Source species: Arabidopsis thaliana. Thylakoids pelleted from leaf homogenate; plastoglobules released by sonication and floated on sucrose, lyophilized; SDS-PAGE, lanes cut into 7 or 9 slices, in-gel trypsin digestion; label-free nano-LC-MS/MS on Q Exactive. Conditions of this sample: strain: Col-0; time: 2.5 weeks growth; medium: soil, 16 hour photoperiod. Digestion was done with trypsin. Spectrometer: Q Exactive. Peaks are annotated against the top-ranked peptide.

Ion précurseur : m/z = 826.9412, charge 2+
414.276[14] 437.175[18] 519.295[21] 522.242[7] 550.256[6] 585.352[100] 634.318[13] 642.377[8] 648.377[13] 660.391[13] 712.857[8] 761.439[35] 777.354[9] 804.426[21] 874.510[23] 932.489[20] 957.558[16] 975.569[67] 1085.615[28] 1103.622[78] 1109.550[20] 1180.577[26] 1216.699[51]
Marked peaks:
  660.391 y5
  761.439 y6
  874.510 y7
  975.569 y8
  1103.622 y9
  1216.699 y10
  437.175 b4
  550.256 b5
  585.352 y4-H2O
  957.558 y8-H2O
  1085.615 y9-H2O
Putative peptide: SGYELQTLTGW(+15.99)LLR (very low, 35%)